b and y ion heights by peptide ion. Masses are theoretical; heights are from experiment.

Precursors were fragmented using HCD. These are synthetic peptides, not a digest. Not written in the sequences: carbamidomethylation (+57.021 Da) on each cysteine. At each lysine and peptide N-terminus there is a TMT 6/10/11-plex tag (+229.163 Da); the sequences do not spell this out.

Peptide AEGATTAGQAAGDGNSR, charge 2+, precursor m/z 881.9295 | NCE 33
(175.12,70) y1
(262.15,30) y2
(301.21,120) b1
(376.19,10) y3
(430.25,160) b2
(433.22,999) y4
(487.27,80) b3
(502.23,80) y11^2
(548.24,80) y5
(558.31,120) b4
(605.26,50) y6
(659.36,100) b5
(676.30,40) y7
(747.34,40) y8
(760.40,100) b6
(831.44,100) b7
(875.40,10) y9
(888.46,70) b8
(932.42,70) y10
(1003.46,60) y11
(1016.52,130) b9
(1087.56,90) b10
(1104.50,50) y12
(1158.60,70) b11
(1205.55,60) y13
(1215.62,40) b12
(1276.59,30) y14
(1330.64,230) b13
(1333.61,110) y15
(1462.65,60) y16
(1588.74,30) b16

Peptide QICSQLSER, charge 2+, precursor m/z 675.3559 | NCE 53
(175.12,659) y1
(304.16,70) y2
(358.23,999) b1
(391.19,60) y3
(471.31,300) b2
(504.28,30) y4
(631.34,130) b3
(632.34,40) y5
(718.38,50) b4
(719.37,30) y6
(846.43,20) b5
(879.40,10) y7

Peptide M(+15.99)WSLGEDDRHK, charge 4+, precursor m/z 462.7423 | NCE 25
(335.22,40) y3^2
(362.52,80) y7^3
(376.28,40) y1
(377.21,70) b1
(392.73,100) y4^2
(400.22,50) y8^3
(450.25,80) y5^2
(514.77,90) y6^2
(543.28,999) y7^2
(563.28,60) b2
(599.82,380) y8^2
(643.34,50) y9^2
(650.32,170) b3
(763.40,20) b4

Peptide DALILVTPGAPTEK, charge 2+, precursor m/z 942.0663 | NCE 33
(345.20,240) b1
(376.28,310) y1
(416.23,380) b2
(464.77,20) y7^2
(505.32,80) y2
(529.32,889) b3
(606.37,20) y3
(642.40,919) b4
(703.42,639) y4
(755.49,739) b5
(774.46,80) y5
(831.48,120) y6
(854.55,440) b6
(928.53,999) y7
(955.60,250) b7
(1029.58,390) y8
(1109.68,20) b9
(1128.65,180) y9
(1180.71,40) b10
(1241.73,170) y10
(1354.81,70) y11
(1467.90,20) y12

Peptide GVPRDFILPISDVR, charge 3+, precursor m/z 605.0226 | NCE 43
(175.12,300) y1
(274.19,999) y2
(287.19,50) b1
(320.21,40) b4^2
(343.70,20) y6^2
(377.72,180) b5^2
(386.26,190) b2
(389.21,10) y3
(451.26,90) b6^2
(476.25,30) y4
(507.80,110) b7^2
(564.34,170) b8^2
(589.33,30) y5
(612.87,70) b9^2
(669.41,20) b10^2
(686.38,150) y6
(712.93,10) b11^2
(754.44,10) b5
(770.44,80) b12^2
(799.47,50) y7
(901.51,10) b6
(912.55,10) y8
(1014.59,20) b7
(1059.62,20) y9
(1127.68,20) b8

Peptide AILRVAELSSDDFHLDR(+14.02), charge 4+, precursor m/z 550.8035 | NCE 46
(189.13,839) y1
(277.66,619) y4^2
(301.21,180) b1
(304.16,260) y2
(342.24,90) b4^2
(351.19,60) y5^2
(391.78,40) b5^2
(414.29,240) b2
(417.25,999) y3
(427.29,110) b6^2
(491.82,559) b7^2
(527.38,80) b3
(548.36,130) b8^2
(554.30,300) y4
(591.87,90) b9^2
(635.39,50) b10^2
(692.90,190) b11^2
(701.37,80) y5
(750.42,410) b12^2
(816.40,40) y6
(931.43,20) y7
(982.62,50) b7

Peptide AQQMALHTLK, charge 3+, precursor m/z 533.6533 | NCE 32
(364.24,437) y4^2
(376.28,437) y1
(489.36,624) y2
(505.28,312) b7^2
(555.80,187) b8^2
(557.32,375) b3
(590.41,999) y3
(688.36,250) b4
(727.47,312) y4
(759.40,687) b5
(840.55,62) y5
(872.49,812) b6

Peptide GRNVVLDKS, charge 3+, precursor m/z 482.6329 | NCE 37
(106.05,40) y1
(222.15,110) b2^2
(279.17,200) b3^2
(328.71,90) b4^2
(378.24,130) b5^2
(434.78,80) b6^2
(443.29,50) b2
(463.31,659) y2
(492.30,999) b7^2
(557.34,50) b3
(578.33,500) y3
(656.40,50) b4
(691.42,649) y4
(755.47,120) b5
(790.49,200) y5
(889.56,60) y6
(983.58,150) b7
(1003.60,70) y7

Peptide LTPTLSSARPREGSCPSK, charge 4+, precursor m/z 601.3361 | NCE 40
(280.68,221) y3^2
(343.25,372) b1
(360.70,35) y4^2
(376.28,534) y1
(444.30,767) b2
(463.31,523) y2
(470.62,46) b11^3
(491.93,58) y11^3
(513.63,23) b12^3
(520.94,35) y12^3
(560.36,999) y3
(561.65,23) b14^3
(578.85,128) b9^2
(587.65,35) y14^3
(614.99,58) b15^3
(621.33,46) y15^3
(623.82,383) y9^2
(642.40,627) b4
(647.35,23) b16^3
(653.68,325) y16^3
(676.36,81) b17^3
(687.36,395) y17^3
(720.39,139) y4
(737.39,105) y11^2
(780.91,46) y12^2
(807.42,105) y5
(824.43,221) y13^2
(841.97,35) b14^2
(842.52,81) b6
(864.44,105) y6
(880.97,46) y14^2
(931.49,58) y15^2
(980.02,221) y16^2
(993.49,46) y7
(1030.54,58) y17^2

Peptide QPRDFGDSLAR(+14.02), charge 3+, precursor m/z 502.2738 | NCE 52
(120.08,989) imm. F
(189.13,979) y1
(260.17,150) y2
(306.19,80) b3^2
(358.23,999) b1
(363.71,150) b4^2
(373.26,80) y3
(455.28,90) b2
(460.29,430) y4
(465.75,50) b6^2
(523.27,330) b7^2
(566.78,10) b8^2
(575.31,60) y5
(632.34,130) y6
(779.40,100) y7
(894.43,40) y8
(1045.53,40) b7